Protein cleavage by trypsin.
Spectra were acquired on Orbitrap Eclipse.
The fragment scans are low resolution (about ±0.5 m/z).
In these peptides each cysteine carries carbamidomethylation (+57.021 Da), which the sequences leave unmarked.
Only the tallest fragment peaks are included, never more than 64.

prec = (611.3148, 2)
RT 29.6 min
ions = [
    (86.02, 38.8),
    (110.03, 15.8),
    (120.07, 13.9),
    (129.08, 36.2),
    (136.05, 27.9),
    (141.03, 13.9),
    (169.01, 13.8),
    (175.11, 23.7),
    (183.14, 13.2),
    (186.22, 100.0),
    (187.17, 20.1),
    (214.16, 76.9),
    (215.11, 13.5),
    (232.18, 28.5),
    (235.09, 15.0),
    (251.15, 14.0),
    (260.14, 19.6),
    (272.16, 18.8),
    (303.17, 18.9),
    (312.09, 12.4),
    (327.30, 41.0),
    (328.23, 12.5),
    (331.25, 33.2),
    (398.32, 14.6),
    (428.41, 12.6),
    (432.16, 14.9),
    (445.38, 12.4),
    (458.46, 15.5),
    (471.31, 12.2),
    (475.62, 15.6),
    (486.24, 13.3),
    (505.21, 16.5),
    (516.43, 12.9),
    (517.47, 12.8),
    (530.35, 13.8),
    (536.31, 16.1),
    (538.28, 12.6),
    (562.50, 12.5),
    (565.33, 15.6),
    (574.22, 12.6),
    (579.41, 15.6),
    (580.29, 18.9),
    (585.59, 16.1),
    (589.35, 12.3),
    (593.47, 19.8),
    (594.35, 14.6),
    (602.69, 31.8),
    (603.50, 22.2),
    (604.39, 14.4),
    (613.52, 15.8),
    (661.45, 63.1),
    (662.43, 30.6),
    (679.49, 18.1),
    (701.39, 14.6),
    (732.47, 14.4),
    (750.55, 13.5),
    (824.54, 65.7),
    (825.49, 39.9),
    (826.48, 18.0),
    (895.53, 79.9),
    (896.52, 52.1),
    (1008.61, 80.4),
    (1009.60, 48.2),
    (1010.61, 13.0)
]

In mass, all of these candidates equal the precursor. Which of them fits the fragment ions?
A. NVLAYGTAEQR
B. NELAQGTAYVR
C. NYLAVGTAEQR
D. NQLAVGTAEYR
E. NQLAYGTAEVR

Answer: A
The b and y ion matches total 13 for A, 3 for B, 6 for C, 3 for D and 2 for E.

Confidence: 0.99
Marked peaks: 86.02 L/I immonium; 136.05 Y immonium; 175.11 y1; 186.22 a2; 214.16 b2; 303.17 y2; 327.30 b3; 331.25 y6 2+; 398.32 b4; 432.16 y3; 602.69 parent-H2O 2+; 604.39 y5; 661.45 y6; 662.43 y6 iso1; 701.39 b7-H2O; 824.54 y7; 825.49 y7 iso1; 895.53 y8; 896.52 y8 iso1; 1008.61 y9; 1009.60 y9 iso1